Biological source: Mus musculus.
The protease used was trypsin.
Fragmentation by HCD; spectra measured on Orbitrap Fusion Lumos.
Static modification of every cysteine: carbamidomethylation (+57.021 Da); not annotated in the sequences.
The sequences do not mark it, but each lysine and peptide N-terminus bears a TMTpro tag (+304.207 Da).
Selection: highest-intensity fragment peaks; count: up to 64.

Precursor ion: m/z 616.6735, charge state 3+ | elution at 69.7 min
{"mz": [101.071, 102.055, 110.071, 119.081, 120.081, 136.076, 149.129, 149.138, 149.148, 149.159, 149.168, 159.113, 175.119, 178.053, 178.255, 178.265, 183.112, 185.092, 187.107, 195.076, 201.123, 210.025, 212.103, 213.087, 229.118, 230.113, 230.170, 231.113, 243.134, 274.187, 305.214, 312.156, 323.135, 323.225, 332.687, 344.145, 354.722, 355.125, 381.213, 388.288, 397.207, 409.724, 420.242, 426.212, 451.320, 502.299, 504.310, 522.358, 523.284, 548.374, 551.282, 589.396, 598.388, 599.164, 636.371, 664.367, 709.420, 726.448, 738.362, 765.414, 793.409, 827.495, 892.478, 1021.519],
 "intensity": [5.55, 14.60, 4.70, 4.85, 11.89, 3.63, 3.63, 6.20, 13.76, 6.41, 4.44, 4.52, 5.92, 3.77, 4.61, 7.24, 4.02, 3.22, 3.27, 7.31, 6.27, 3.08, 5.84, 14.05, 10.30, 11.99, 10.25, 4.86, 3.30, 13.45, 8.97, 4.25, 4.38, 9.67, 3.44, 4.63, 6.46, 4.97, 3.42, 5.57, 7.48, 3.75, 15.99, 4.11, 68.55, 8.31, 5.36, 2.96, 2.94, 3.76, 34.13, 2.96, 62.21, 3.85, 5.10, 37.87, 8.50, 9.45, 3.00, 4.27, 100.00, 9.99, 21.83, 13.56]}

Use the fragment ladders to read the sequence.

The neutral mass is 1846.999 Da for the 3+ precursor at m/z 616.6735.

From a start of water plus a proton (19.018), the y ions read from the C-terminal end:
y1 451.320: +432.302 = K(+304.21)
y2 598.388: +147.068 = F
y3 726.448: +128.060 = Q
y4 827.495: +101.047 = T
Step from the final y ion to the whole peptide (MH+): 1020.51 = an unassigned stretch

The b-ion series, read from the N-terminus, with a start of 1.007 (one proton):
b1 420.242: +419.235 = D with the terminal +304.21
b2 551.282: +131.040 = M
b3 664.367: +113.085 = L/I
b4 793.409: +129.042 = E
b5 892.478: +99.069 = V
b6 1021.519: +129.041 = E

Spectrum assigned to DMIEVETQFK (calc. 1847.000 Da). The mass differences alone cannot distinguish L from I.

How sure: 99%
Ion assignments: Imm-Q 101.071 | Imm-E 102.055 | Imm-F 120.081 | int. EV-CO 201.123 | int. TQ-H2O 212.103 | int. EV 229.118 | int. TQ 230.113 | int. IE 243.134 | whole tag 305.214 | b1+ 420.242 | y1+ 451.320 | a2+ 523.284 | b2+ 551.282 | y2+ 598.388 | a3+ 636.371 | b3+ 664.367 | y3-NH3+ 709.420 | y3+ 726.448 | a4+ 765.414 | b4+ 793.409 | y4+ 827.495 | b5+ 892.478 | b6+ 1021.519